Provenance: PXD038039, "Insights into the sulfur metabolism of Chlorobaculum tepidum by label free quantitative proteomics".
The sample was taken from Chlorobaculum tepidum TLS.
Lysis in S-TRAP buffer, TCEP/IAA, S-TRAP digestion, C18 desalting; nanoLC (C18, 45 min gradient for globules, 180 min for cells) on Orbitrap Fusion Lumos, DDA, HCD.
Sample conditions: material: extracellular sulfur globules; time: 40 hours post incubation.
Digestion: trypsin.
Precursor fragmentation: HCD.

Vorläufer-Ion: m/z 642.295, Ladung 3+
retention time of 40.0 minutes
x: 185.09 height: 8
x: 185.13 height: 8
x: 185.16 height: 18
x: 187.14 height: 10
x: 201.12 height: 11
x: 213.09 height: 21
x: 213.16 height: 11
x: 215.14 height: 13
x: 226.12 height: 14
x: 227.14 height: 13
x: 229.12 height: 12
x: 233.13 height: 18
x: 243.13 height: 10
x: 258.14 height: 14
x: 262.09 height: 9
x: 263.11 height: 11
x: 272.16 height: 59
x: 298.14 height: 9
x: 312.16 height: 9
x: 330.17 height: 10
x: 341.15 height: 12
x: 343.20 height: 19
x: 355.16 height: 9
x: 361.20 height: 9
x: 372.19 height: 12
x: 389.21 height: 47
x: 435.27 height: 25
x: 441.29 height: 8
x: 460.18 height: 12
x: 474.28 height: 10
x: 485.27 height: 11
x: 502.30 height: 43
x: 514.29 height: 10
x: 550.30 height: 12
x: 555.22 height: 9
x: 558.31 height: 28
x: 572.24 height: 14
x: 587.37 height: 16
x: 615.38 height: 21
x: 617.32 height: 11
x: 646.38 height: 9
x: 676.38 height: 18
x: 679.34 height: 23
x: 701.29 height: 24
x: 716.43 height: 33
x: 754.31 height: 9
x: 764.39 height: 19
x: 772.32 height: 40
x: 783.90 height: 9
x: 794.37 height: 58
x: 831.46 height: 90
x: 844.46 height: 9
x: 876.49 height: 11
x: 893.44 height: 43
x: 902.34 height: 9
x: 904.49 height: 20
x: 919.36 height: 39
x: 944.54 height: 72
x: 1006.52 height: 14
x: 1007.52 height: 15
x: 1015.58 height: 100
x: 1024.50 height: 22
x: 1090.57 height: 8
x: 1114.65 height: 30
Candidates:
  QRGDDEAM(+15.99)IVDEDFLR (99%)
PTMs: oxidation on M8
Monoisotopic mass: 1923.8633 Da
Matched intensity: 25%
Bond coverage: 9 of 15
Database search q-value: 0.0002
Protein match: Lysine--tRNA ligase (lysS, Q8KCM7)
Organism: Chlorobaculum tepidum
Order not fixed by the main ion series: Q1-D5, F14-R16
Explained peaks: 435.27 [y3+]; 460.18 [b8++]; 550.30 [y4+]; 555.22 [b5-NH3+]; 572.24 [b5+]; 679.34 [y5+]; 701.29 [b6+]; 754.31 [b7-H2O+]; 772.32 [b7+]; 794.37 [y6+]; 893.44 [y7+]; 919.36 [b8+]; 1006.52 [y8+]; 1007.52 [y8+ 13C]